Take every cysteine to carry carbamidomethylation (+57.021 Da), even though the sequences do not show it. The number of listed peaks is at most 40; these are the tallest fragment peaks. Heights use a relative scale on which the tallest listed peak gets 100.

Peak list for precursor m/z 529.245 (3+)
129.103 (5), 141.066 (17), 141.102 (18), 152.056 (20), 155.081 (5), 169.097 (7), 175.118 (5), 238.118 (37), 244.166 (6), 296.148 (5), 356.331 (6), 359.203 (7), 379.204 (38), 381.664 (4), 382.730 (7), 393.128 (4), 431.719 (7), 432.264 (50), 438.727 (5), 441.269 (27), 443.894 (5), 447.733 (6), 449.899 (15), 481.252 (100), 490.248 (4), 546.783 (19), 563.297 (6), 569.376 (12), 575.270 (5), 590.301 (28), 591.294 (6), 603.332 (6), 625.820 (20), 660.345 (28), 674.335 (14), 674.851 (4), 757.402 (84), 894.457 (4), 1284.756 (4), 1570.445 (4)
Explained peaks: 175.118 = y(1); 359.203 = y(3); 490.248 = y(4); 603.332 = y(5); 660.345 = y(6); 757.402 = y(7); 379.204 = y(7)++; 894.457 = y(8); 447.733 = y(8)++; 546.783 = y(10)++; 590.301 = y(11)++; 625.820 = y(12)++; 674.335 = y(13)++; 449.899 = y(13)+++; 438.727 = y(8)-H2O++; 141.066 = b(2)-H3PO4; 238.118 = b(3)-H3PO4; 141.102 = internal AP-CO; 155.081 = internal PG; 169.097 = internal AP
Candidate: S[Phospho]APASPTHPGLMSPR (prob. 99%)
PTMs: phosphorylation on S1; Cleavages seen: 11 of 14; Taxon: Homo sapiens; Order not shown by the fragments: S1-A2, P6-T7, S13-P14

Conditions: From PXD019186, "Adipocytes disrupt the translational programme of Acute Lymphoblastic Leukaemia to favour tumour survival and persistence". The sample derives from Homo sapiens. Conditions of this sample: strain: Nalm-6; material: leukaemia cells isolated from co-culture; health: acute lymphoblastic leukaemia; medium: RPMI 1640 with 10% FBS; extract: phosphopeptides (TiO2 enrichment). Digestion: trypsin. Data were collected with HCD fragmentation on Q Exactive.